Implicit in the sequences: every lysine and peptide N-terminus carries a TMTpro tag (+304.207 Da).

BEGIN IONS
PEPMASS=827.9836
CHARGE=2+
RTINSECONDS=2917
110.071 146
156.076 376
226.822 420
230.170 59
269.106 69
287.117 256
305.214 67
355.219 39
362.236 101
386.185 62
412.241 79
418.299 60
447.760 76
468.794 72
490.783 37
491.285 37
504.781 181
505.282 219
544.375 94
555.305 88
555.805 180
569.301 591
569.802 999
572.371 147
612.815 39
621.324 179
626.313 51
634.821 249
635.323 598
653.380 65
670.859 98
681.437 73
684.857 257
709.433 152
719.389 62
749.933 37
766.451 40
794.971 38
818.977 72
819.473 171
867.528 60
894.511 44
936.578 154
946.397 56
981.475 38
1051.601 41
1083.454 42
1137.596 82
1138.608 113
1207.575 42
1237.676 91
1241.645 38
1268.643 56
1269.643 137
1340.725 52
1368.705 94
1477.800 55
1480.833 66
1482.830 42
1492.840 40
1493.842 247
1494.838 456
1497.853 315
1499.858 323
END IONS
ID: LGEDKISER
Reliability: 0.90
Alternative assignments: none
Formula: C59[13C]14H125N15[15N]4O23 | Matched intensity: 9% | Species: Bdellovibrio bacteriovorus | Precursor neutral mass: 1653.953 Da | Residues the ladder does not order: G2-E3, K5-E8
Peak identities:
p-NH3(2+)	819.473
y5	936.578
y8	1237.676
y5(2+)	468.794
p-H2O(2+)	818.977
tag ion	305.214
b8	1480.833
b4	719.389
b1	418.299
y6	1051.601

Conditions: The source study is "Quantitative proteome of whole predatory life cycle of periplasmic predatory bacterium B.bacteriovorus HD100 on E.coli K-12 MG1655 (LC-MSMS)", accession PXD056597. The sample under study is from Bdellovibrio bacteriovorus HD100. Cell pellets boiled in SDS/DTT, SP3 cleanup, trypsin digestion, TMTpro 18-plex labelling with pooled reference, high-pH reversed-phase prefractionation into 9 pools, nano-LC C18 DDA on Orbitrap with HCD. Sample conditions: strain: HD100 and K-12 MG1655; material: cell pellet; genotype: wild type; medium: Ca/HEPES buffer. Digestion protease: trypsin. Note that the instrument was Orbitrap Fusion Lumos.